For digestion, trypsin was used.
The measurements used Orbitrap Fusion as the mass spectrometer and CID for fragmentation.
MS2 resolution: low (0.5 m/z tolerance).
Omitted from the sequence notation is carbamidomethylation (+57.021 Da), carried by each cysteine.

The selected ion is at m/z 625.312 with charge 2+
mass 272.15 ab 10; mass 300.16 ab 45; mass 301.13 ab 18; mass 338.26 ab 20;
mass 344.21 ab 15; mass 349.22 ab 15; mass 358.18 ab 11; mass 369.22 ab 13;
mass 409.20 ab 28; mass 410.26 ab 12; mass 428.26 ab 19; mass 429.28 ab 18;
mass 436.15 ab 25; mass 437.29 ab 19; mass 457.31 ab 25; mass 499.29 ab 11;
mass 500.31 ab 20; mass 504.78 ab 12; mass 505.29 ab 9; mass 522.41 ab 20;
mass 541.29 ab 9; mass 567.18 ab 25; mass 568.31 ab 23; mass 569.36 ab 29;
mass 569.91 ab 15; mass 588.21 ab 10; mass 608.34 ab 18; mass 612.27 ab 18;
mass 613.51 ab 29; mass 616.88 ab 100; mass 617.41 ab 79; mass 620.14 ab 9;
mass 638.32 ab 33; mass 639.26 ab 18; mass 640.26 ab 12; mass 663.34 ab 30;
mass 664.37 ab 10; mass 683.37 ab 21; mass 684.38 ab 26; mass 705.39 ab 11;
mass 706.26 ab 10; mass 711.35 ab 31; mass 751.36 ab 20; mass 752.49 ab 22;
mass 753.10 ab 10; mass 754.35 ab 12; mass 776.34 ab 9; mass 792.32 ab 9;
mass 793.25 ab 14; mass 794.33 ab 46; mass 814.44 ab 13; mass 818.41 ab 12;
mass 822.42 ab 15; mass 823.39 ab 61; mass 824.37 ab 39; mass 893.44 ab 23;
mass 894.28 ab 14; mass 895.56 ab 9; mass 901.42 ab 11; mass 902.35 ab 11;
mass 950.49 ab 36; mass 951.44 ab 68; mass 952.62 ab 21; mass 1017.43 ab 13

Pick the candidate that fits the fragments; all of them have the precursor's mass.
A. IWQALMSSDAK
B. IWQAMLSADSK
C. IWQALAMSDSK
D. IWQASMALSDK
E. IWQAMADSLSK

(C)
The counts of b and y ions that match are 9 for A, 10 for B, 15 for C, 10 for D and 8 for E.

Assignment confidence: 0.99
Peak assignments:
  349.22 y3
  436.15 y4
  567.18 y5
  638.32 y6
  751.36 y7
  822.42 y8
  950.49 y9
  300.16 b2
  428.26 b3
  499.29 b4
  612.27 b5
  683.37 b6
  814.44 b7
  901.42 b8
  272.15 a2
  639.26 y6+i